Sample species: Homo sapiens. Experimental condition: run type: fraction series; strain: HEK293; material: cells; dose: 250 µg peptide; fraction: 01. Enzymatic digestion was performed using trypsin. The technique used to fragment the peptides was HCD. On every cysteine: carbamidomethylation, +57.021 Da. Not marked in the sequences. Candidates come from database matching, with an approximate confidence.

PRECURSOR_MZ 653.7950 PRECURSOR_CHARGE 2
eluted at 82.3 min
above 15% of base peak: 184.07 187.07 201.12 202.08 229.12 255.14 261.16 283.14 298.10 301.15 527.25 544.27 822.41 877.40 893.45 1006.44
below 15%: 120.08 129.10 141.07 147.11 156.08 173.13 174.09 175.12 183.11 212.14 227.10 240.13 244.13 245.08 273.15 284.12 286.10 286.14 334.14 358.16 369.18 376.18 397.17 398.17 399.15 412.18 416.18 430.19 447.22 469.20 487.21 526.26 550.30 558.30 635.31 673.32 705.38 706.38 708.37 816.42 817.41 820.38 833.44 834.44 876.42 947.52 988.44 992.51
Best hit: [+43.0058]-GTVEGFEPADNK
Confidence in the match: almost certain, 99%
Runners-up: n/a
PTMs: carbamylation on the N-terminus | Formula: C55H83N15O22 | Calculated mass: 1305.5837 Da | Precursor error: -6.3 ppm | Share of listed intensity explained: 66% | Backbone bonds with an ion: 10 of 11 | Protein's organism: Homo sapiens | Order not shown by the fragments: G1-T2
Identified fragments: imm. F = 120.08; y1-H2O = 129.10; y1 = 147.11; internal-TV-CO = 173.13; a2 = 174.09; internal-TV-H2O = 183.11; b2-H2O = 184.07; internal-EG = 187.07; internal-TV = 201.12; b2 = 202.08; internal-EP = 227.10; internal-VE = 229.12; y2-NH3 = 244.13; y2 = 261.16; a3 = 273.15; b3-H2O = 283.14; internal-VEG = 286.14; b3 = 301.15; internal-EGF = 334.14; y3 = 376.18; internal-PADN = 398.17; b4-H2O = 412.18; b4 = 430.19; y4 = 447.22; b5-H2O = 469.20; b5 = 487.21; y5-H2O = 526.26; y5-NH3 = 527.25; y5 = 544.27; y6 = 673.32; y7 = 820.38; y8 = 877.40; y9-H2O = 988.44; y9 = 1006.44